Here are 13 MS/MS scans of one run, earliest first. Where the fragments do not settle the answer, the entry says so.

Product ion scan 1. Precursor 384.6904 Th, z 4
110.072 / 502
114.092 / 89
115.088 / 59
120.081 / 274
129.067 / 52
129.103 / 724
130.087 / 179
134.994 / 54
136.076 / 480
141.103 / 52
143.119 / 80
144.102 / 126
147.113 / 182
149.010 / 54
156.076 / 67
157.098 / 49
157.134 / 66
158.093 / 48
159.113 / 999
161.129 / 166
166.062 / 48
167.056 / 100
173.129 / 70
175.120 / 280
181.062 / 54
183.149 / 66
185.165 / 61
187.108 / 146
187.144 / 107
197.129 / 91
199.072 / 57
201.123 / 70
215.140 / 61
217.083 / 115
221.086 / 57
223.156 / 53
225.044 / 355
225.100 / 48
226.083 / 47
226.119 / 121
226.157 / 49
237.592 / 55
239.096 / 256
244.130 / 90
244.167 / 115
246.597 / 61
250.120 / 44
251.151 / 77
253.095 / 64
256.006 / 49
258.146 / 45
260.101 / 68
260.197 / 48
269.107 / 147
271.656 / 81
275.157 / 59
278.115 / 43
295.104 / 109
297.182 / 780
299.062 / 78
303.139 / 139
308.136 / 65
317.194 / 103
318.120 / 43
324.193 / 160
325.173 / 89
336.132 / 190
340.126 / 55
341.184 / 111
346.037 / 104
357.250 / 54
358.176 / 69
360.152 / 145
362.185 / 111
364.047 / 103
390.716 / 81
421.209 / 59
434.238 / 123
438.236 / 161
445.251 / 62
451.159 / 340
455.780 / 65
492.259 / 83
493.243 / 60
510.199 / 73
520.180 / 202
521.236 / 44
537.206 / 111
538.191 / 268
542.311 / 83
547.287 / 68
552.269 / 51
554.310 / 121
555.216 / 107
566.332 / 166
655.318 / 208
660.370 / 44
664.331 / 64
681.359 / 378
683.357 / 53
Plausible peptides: unidentified

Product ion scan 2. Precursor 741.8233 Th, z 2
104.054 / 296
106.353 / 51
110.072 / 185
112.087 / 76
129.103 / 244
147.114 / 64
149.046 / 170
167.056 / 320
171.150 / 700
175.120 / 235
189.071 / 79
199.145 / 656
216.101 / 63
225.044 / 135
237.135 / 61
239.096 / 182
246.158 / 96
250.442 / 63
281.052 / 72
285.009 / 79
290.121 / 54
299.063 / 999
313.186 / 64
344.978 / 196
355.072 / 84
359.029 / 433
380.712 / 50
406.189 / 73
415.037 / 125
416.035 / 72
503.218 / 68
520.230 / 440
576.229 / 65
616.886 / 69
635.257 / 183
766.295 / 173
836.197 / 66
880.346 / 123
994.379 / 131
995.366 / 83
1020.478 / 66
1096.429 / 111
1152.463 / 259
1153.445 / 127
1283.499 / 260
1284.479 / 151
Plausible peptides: {"VVMGTNNMDNC(cam)AR picked at isotope +1": 0.98}
PTMs: carbamidomethylation on C11
Elemental formula: C56H96N20O21S3
Calculated monoisotopic mass: 1480.6221 Da
Annotation: 171.150 (a2), 199.145 (b2), 520.230 (y4), 104.054 (immonium M), 1283.499 (y11), 1152.463 (y10), 175.120 (y1), 635.257 (y5), 766.295 (y6), 994.379 (y8), 880.346 (y7), 246.158 (y2), 189.071 (int(MG)), 112.087 (immonium R-NH3), 406.189 (y3), 290.121 (int(MGT))

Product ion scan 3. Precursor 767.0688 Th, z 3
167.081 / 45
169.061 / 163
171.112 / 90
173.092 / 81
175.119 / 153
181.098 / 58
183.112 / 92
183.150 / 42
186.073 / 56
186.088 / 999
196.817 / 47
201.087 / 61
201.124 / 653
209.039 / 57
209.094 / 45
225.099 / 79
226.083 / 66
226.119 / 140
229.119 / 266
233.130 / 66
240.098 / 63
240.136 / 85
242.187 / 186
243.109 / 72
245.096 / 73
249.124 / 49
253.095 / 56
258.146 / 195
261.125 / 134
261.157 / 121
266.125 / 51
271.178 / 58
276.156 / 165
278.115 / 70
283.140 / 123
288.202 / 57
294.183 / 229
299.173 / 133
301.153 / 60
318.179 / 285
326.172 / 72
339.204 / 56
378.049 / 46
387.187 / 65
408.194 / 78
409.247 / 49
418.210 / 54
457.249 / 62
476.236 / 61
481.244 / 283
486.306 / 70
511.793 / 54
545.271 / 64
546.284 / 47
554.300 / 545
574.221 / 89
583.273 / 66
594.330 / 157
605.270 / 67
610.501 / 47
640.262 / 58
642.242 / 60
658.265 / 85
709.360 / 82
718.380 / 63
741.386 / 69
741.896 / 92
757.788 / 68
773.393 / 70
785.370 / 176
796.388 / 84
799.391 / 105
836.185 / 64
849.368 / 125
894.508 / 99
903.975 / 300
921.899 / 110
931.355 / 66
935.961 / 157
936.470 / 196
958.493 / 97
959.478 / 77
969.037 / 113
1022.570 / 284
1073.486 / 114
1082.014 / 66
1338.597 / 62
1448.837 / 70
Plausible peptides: {"ANIKPLDDRVVVQPM(ox)EAEEK picked at isotope +2": 0.85}
PTMs: oxidation on M15
Elemental formula: C98H165N27O34S
Calculated monoisotopic mass: 2296.1733 Da
From protein: Co-chaperonin GroES (groES, Q1PY42)
Annotation: 186.088 (b2), 903.975 (y16-CH4SO++), 936.470 (y16++ isotope), 258.146 (y2-H2O), 785.370 (y7-CH4SO), 276.156 (y2), 169.061 (b2-NH3), 935.961 (y16++), 299.173 (b3), 849.368 (y7), 574.221 (int(PM(ox)EAE)), 326.172 (int(PLD)), 773.393 (y13++), 1448.837 (b13), 741.386 (y13-CH4SO++), 387.187 (y3-H2O), 476.236 (y4), 271.178 (a3)

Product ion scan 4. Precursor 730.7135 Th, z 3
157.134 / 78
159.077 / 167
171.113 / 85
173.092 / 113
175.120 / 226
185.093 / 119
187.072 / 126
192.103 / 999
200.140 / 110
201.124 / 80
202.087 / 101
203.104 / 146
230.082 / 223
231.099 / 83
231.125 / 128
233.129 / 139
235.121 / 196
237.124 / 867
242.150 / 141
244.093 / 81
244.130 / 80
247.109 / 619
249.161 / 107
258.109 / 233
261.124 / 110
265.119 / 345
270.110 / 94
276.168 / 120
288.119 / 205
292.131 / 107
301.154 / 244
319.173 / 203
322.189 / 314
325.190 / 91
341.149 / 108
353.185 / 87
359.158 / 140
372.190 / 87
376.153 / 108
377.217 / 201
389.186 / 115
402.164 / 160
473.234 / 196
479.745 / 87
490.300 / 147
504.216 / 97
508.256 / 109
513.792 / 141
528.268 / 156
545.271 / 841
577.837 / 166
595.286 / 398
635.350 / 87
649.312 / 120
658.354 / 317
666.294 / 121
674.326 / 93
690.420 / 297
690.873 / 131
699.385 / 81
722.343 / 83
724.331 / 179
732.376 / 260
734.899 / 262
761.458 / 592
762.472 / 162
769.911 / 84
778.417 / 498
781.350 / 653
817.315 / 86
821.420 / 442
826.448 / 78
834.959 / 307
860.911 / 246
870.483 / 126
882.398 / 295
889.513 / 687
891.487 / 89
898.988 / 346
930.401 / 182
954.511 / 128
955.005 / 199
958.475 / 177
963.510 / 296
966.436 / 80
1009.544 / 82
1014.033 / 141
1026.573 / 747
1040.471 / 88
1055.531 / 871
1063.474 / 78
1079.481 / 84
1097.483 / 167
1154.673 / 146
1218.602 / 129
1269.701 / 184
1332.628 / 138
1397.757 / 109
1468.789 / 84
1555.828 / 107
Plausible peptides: {"YTEGALSAQDKHQASLLTSR(me)": 0.65}
Annotation: 237.124 (a2), 1026.573 (y9), 889.513 (y8), 247.109 (b2-H2O), 761.458 (y7), 778.417 (y14++), 898.988 (y17++), 265.119 (b2), 834.959 (y15++), 690.420 (y6), 963.510 (y18++), 734.899 (y13++), 258.109 (int(EGA)), 288.119 (int(TEG)), 377.217 (y3), 955.005 (y18-NH3++), 1269.701 (y11), 159.077 (int(SA)), 577.837 (y10++), 402.164 (int(SAQD)), 490.300 (y4), 1154.673 (y10), 203.104 (int(TE-CO)), 513.792 (y9++), 1014.033 (y19++), 242.150 (int(GAL)), 359.158 (int(TEGA)), 690.873 (y12-NH3++), 954.511 (y18-H2O++), 870.483 (y16++), 187.072 (int(EG)), 276.168 (y2), 1397.757 (y12), 376.153 (b3-H2O), 1555.828 (y14), 504.216 (b5-H2O), 270.110 (int(TEG-H2O)), 635.350 (y11++), 372.190 (int(QDK)), 769.911 (y14-NH3++), 1468.789 (y13), 231.099 (int(TE)), 722.343 (b7), 1009.544 (y9-NH3), 699.385 (y12++), 244.093 (int(QD)), 201.124 (int(LS)), 244.130 (int(DK)), 826.448 (y15-NH3++)

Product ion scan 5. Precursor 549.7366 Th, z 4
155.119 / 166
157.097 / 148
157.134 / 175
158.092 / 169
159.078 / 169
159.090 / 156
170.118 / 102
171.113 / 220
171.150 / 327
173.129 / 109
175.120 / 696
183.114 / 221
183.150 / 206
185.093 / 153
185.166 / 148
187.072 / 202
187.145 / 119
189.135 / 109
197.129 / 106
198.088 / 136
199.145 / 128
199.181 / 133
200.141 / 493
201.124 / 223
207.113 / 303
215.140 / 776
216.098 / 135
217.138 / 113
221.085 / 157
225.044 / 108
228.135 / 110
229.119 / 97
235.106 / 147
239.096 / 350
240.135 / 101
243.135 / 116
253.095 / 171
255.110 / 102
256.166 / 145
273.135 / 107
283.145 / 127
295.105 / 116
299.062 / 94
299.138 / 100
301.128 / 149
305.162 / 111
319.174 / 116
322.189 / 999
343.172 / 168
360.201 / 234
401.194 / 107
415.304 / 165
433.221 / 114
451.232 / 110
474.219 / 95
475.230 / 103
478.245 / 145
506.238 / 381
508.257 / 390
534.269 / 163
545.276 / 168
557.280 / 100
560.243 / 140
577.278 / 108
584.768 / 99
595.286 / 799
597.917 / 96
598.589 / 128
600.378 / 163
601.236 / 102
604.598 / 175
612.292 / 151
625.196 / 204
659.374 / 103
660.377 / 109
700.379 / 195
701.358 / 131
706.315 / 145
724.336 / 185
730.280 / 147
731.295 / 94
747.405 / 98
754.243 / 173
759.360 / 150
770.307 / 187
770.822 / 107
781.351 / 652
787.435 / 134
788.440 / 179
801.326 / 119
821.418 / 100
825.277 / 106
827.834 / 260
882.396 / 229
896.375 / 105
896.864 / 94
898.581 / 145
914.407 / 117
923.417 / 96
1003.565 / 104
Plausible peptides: unassigned

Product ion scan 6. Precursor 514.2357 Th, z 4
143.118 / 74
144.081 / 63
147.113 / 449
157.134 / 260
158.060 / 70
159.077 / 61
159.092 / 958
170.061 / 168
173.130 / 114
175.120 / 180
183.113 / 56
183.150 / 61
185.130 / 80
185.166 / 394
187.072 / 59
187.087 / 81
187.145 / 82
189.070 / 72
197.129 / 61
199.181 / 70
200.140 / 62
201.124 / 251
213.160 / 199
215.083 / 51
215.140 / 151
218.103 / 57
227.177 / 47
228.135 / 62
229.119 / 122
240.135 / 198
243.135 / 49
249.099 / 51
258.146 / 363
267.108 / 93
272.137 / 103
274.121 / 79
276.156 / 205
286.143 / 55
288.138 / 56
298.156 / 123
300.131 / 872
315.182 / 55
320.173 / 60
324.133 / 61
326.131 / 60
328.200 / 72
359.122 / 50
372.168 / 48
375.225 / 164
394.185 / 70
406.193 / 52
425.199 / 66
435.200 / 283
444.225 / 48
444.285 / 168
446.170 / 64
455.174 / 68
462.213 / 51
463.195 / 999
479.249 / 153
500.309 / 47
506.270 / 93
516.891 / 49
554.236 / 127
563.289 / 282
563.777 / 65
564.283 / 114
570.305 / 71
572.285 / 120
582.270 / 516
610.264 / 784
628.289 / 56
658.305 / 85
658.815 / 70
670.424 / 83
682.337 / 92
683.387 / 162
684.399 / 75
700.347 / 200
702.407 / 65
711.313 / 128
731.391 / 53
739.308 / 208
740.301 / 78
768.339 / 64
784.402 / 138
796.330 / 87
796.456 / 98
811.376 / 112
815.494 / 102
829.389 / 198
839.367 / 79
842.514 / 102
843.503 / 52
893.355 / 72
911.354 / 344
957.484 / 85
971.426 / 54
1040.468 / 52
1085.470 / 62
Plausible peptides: {"(fo)-DRYFEGDWKEHGMVEK": 0.85}
PTMs: formylation on the N-terminus
Elemental formula: C91H128N24O29S
Calculated monoisotopic mass: 2052.9000 Da
From protein: Hydrazine synthase subunit alpha (kuste2861, Q1Q0T2)
Annotation: 463.195 (b3), 159.092 (immonium W), 300.131 (b2), 610.264 (b4), 582.270 (a4), 147.113 (y1), 258.146 (y2-H2O), 911.354 (b7), 435.200 (a3), 563.289 (y5), 201.124 (int(VE-CO)), 739.308 (b5), 276.156 (y2), 700.347 (y6), 829.389 (y7), 375.225 (y3), 479.249 (y8++), 711.313 (a5), 229.119 (int(VE)), 572.285 (y9++), 811.376 (y7-H2O), 272.137 (a2), 267.108 (int(EH)), 506.270 (y4), 682.337 (y6-H2O), 796.330 (b6), 658.305 (y11++), 957.484 (y8), 893.355 (b7-H2O), 189.070 (int(GM)), 455.174 (int(EHGM)), 425.199 (int(HGMV)), 563.777 (y9-NH3++), 768.339 (a6), 446.170 (b3-NH3), 159.077 (int(EG-CO)), 324.133 (int(EHG)), 320.173 (int(RY)), 326.131 (int(HGM)), 187.072 (int(EG)), 288.138 (int(GMV)), 315.182 (int(WK)), 406.193 (y7-H2O++), 249.099 (int(EH-H2O)), 516.891 (b12+++), 444.225 (int(WKE))

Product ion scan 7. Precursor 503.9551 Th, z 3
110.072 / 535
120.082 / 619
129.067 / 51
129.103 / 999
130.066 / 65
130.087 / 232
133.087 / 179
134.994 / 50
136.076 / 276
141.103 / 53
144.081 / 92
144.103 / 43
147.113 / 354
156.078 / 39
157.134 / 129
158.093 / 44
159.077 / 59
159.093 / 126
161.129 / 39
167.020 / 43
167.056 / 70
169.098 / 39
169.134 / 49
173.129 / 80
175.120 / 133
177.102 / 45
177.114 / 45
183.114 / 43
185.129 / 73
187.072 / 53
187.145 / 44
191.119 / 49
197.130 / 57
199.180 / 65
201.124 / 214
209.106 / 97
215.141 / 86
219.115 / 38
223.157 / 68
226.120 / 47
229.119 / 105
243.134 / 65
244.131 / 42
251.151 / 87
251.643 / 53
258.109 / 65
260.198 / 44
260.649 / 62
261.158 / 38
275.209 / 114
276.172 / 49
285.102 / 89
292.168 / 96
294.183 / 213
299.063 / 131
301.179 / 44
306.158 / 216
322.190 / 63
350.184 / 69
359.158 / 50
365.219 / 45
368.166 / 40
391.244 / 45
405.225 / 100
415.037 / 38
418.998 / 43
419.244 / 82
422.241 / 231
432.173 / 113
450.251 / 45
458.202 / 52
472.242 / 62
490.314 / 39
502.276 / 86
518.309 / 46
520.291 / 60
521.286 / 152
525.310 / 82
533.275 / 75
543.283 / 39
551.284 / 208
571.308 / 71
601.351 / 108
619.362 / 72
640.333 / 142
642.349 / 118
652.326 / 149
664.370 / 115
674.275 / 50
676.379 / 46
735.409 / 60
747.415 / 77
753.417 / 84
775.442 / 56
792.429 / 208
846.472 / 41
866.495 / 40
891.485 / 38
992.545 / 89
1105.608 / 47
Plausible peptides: {"VPAHITVGALEGAFK": 0.99}
PTMs: none
Elemental formula: C70H112N18O19
Calculated monoisotopic mass: 1508.8351 Da
Peptide ends: one end was not made by the enzyme
Annotation: 129.103 (y1-H2O), 120.082 (immonium F), 110.072 (immonium H), 147.113 (y1), 130.087 (y1-NH3), 422.241 (y4), 306.158 (int(PAH)), 294.183 (y2), 551.284 (y5), 792.429 (y8), 664.370 (y6), 601.351 (b6-H2O), 405.225 (b4), 992.545 (y10), 419.244 (int(PAHI)), 533.275 (y5-H2O), 619.362 (b6), 258.109 (int(EGA)), 322.190 (int(AHI)), 520.291 (int(PAHIT)), 735.409 (y7), 197.130 (b2), 775.442 (b8), 169.134 (a2), 276.172 (y2-H2O), 518.309 (b5), 365.219 (y3), 301.179 (b6-H2O++), 183.114 (y3++), 490.314 (a5), 891.485 (y9)

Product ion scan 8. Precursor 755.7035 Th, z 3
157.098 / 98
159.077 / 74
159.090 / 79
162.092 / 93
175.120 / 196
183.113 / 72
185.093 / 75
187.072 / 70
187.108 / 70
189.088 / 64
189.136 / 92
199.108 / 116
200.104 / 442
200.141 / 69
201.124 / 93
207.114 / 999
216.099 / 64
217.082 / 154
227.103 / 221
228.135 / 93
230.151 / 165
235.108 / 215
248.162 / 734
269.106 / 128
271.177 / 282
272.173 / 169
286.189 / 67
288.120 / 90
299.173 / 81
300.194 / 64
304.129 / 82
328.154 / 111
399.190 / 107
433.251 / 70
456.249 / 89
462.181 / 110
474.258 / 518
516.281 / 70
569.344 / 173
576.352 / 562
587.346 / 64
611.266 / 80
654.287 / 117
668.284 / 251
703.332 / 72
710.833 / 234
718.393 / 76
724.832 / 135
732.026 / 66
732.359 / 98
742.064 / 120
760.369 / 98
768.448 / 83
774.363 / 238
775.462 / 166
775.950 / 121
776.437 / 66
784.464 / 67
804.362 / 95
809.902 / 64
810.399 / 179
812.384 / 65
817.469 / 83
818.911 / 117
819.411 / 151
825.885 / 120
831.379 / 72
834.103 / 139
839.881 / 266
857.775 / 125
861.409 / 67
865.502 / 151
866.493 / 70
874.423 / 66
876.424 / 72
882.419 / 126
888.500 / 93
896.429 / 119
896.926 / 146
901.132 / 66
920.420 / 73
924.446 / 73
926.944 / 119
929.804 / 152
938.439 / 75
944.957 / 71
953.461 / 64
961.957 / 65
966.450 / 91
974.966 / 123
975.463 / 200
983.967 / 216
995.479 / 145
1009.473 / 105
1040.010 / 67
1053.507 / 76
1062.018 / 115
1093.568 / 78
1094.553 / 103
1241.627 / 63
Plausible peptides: {"AAGVNTDQQALNNIVMLPETK plus a calcium ion in place of two protons (+37.947 Da), site not determined": 0.40}
Annotation: 248.162 (y2), 474.258 (y4), 200.104 (b3), 271.177 (a4), 983.967 (y17++), 975.463 (y17-NH3++), 230.151 (y2-H2O), 974.966 (y17-H2O++), 926.944 (y16++), 1062.018 (y19++), 328.154 (int(PET)), 732.359 (y20+++ isotope), 228.135 (int(AGV)), 456.249 (y4-H2O), 299.173 (b4), 1053.507 (y19-NH3++), 876.424 (y15++), 732.026 (y20+++), 587.346 (y5)

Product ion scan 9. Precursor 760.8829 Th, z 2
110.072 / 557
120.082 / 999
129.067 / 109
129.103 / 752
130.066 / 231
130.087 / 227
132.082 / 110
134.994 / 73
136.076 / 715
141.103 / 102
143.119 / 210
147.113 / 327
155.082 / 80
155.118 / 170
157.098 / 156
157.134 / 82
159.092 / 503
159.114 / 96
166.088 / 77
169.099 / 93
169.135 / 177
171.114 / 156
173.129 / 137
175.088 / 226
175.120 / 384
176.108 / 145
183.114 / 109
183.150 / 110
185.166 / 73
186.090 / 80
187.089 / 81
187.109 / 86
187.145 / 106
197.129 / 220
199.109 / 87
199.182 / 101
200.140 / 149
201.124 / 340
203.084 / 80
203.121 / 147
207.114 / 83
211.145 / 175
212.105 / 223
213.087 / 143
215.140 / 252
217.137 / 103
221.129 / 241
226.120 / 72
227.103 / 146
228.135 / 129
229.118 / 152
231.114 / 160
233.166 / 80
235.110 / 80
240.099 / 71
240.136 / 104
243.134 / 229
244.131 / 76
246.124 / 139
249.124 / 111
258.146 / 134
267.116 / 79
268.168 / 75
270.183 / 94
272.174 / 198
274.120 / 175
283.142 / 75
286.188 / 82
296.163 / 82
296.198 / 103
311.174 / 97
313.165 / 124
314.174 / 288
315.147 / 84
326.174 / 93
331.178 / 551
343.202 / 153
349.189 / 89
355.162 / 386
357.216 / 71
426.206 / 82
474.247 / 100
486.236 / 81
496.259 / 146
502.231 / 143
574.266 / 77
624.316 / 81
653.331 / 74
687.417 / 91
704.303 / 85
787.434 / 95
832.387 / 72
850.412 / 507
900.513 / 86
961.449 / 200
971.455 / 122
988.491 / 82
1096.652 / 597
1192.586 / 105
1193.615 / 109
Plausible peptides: {"VGISWQPEQFW(ox)K": 0.75}
Annotation: 120.082 (immonium F), 129.103 (a2), 331.178 (y2-H2O), 850.412 (y6), 159.092 (immonium W), 355.162 (int(QPE)), 147.113 (y1), 130.087 (y1-NH3), 961.449 (y7-NH3), 157.098 (b2), 496.259 (y3), 502.231 (int(PEQF)), 258.146 (int(GIS)), 240.136 (int(GIS-H2O)), 270.183 (b3), 349.189 (y2), 704.303 (int(PEQFW(ox))), 624.316 (y4), 574.266 (y8-NH3++), 357.216 (b4)

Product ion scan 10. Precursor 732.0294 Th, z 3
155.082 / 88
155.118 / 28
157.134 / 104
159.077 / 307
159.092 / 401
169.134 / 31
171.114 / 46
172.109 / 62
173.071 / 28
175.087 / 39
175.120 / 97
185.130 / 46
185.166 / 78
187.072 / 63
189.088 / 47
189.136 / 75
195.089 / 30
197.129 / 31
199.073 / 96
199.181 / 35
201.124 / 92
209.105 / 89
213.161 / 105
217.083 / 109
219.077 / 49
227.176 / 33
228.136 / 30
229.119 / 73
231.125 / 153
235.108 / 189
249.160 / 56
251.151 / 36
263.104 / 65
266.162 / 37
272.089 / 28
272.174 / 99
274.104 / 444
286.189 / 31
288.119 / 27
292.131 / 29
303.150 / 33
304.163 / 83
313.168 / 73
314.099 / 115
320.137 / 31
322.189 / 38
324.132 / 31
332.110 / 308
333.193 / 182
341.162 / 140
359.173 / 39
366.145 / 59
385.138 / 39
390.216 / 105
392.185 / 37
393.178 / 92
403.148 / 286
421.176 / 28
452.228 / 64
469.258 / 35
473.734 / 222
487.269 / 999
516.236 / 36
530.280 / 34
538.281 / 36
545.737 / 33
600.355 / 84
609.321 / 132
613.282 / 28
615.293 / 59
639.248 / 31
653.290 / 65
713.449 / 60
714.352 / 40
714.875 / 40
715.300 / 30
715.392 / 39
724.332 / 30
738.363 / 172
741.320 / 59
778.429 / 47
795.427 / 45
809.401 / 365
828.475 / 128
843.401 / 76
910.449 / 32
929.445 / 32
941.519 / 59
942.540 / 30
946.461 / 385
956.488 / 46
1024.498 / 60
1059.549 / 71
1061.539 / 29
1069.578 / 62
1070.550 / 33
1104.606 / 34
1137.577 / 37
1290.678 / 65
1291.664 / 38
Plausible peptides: {"SADFW(diox)KHGEYLDLLPGWK": 0.90}
PTMs: dioxidation on W5
Elemental formula: C104H144N24O29
Calculated monoisotopic mass: 2193.0531 Da
From protein: Hydroxylamine oxidoreductase (hao, Q1PX48)
Annotation: 487.269 (y4), 274.104 (b3), 159.092 (immonium W), 159.077 (b2), 333.193 (y2), 341.162 (int(PGW)), 828.475 (y7), 390.216 (y3), 393.178 (a4), 600.355 (y5), 1290.678 (y11), 452.228 (int(KHGE)), 1024.498 (b17++), 713.449 (y6), 741.320 (b12++), 778.429 (y13++), 392.185 (int(YLD)), 469.258 (y4-H2O), 1104.606 (y9), 545.737 (b9++), 324.132 (int(HGE)), 639.248 (b5), 421.176 (b4)

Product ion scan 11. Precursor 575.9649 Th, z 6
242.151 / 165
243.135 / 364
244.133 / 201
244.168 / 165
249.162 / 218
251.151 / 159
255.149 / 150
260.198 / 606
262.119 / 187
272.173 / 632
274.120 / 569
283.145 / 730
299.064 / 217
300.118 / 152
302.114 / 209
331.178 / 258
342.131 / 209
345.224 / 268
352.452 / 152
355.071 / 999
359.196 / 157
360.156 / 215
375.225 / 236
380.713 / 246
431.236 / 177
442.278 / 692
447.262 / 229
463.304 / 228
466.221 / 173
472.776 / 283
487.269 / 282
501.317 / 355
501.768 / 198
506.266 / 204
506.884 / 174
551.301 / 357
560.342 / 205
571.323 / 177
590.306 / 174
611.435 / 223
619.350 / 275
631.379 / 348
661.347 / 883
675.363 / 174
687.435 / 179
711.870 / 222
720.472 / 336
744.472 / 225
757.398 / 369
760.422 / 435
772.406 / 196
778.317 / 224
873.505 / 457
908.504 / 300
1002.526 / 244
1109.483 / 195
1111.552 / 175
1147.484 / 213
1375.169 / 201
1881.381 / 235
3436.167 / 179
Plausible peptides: {"GTNFKDPEYGWVYATPHLGEAAVALVC(cam)TKPR picked at isotope +3": 0.60}
Annotation: 661.347 (y5), 272.173 (y2), 873.505 (y7), 760.422 (y6), 501.317 (y4), 472.776 (y8++), 331.178 (y5++), 380.713 (y6++), 342.131 (int(DPE)), 1109.483 (b10), 242.151 (int(AAV)), 255.149 (y2-NH3)

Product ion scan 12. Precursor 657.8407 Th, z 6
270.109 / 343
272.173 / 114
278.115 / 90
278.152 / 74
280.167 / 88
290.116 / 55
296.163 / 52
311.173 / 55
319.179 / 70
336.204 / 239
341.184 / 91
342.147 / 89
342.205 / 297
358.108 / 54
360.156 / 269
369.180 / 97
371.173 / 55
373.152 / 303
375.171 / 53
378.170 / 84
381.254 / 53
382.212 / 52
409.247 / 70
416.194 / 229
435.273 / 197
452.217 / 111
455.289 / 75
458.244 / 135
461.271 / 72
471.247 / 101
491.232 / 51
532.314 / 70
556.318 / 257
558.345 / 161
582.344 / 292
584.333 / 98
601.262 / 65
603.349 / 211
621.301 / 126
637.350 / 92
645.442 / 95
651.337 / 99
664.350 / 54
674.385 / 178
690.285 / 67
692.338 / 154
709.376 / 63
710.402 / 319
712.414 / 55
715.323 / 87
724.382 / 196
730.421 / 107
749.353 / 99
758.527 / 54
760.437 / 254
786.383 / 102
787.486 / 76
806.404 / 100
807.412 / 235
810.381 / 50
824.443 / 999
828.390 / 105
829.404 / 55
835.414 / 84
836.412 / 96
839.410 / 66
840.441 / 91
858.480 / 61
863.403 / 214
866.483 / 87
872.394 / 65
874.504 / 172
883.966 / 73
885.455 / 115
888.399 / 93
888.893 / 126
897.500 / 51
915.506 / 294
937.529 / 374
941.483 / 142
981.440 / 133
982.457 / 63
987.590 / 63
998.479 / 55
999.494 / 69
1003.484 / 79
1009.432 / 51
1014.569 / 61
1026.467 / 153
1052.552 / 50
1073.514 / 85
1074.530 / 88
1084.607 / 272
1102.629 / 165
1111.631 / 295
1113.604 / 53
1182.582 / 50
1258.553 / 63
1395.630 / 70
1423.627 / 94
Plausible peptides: {"TRAEYANGYYSFPGDVTLPGFNPPTIPVGGAATGTRPK picked at isotope +2": 0.85}
PTMs: none
Elemental formula: C179H267N47O54
Calculated monoisotopic mass: 3938.9592 Da
Annotation: 270.109 (int(PGD)), 1111.631 (y12), 915.506 (y10), 556.318 (y12++), 760.437 (y16++), 416.194 (int(PGFN)), 863.403 (b8), 558.345 (y5), 692.338 (b6), 1026.467 (b9), 458.244 (b4), 621.301 (b5), 730.421 (y7), 369.180 (int(PGDV)), 836.412 (a8 isotope), 1423.627 (b12), 835.414 (a8), 1003.484 (b18++), 278.152 (int(PPT-H2O)), 1395.630 (a12), 409.247 (int(PPTI)), 1258.553 (b11-H2O), 1014.569 (y11), 858.480 (y9), 311.173 (int(PVGG)), 998.479 (a9), 712.414 (y7-H2O), 382.212 (int(PVGGA)), 296.163 (int(PPT)), 1009.432 (b9-NH3), 897.500 (y10-H2O)

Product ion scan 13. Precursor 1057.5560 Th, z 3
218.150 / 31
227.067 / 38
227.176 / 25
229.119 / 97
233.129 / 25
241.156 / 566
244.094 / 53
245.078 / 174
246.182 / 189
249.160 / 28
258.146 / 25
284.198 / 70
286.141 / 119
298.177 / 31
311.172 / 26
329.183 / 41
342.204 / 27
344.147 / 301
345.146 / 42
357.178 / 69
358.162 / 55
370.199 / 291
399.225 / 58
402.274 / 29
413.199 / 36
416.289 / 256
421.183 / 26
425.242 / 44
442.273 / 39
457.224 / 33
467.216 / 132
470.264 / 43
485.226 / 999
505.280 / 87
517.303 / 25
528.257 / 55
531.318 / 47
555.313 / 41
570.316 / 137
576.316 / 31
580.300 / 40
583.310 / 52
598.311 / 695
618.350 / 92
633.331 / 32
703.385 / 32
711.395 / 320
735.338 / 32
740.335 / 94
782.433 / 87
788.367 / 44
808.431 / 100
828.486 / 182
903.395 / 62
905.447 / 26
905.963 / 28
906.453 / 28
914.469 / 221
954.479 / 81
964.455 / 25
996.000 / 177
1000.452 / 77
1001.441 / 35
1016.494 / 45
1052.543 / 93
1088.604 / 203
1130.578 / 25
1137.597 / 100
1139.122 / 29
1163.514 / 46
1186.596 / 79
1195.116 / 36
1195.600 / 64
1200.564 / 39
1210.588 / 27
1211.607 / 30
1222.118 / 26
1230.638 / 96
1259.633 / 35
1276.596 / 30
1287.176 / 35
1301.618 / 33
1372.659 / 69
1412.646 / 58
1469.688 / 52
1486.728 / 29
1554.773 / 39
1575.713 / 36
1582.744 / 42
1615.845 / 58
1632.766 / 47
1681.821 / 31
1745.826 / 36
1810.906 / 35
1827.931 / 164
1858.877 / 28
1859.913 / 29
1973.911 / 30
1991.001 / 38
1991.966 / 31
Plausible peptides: {"(fo)-IVEDLIADGLLYPDAANRDPYPLSDGIVK": 0.90}
PTMs: formylation on the N-terminus
Elemental formula: C143H224N34O47
Calculated monoisotopic mass: 3169.6183 Da
From protein: Putative hydroxylamine oxidoreductase hao (hao_2, A0A2C9CG41)
Annotation: 485.226 (b4), 598.311 (b5), 241.156 (b2), 711.395 (b6), 344.147 (int(VED)), 370.199 (b3), 416.289 (y4), 914.469 (y17++), 1088.604 (y10), 246.182 (y2), 828.486 (y8), 996.000 (y18++), 245.078 (int(ED)), 1827.931 (y17), 570.316 (a5), 467.216 (b4-H2O), 286.141 (int(DGL)), 1137.597 (y21++), 808.431 (y15++), 229.119 (int(VE)), 1230.638 (y23++), 1052.543 (y19++), 618.350 (y6), 782.433 (b7), 954.479 (b9), 1186.596 (y11-NH3), 284.198 (int(GLL)), 357.178 (int(IADG)), 1615.845 (y15), 399.225 (int(DGLL)), 358.162 (int(EDL)), 244.094 (int(ADG)), 583.310 (int(PLSDGI)), 531.318 (y5), 580.300 (b5-H2O), 1991.001 (y18), 227.067 (int(ED-H2O)), 1195.116 (y22++), 1810.906 (y17-NH3), 1287.176 (y24++), 298.177 (int(PLS)), 1211.607 (b22-H2O++), 905.963 (y17-NH3++), 342.204 (a3), 1222.118 (y23-NH3++), 227.176 (int(LI))

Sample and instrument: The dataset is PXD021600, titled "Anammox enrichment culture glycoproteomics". Species in the dataset: Candidatus Kuenenia stuttgartensis and Candidatus Brocadia sapporoensis. Sample conditions: material: enrichment culture biomass. The sample was digested using trypsin. Recorded with HCD fragmentation (instrument: Q Exactive).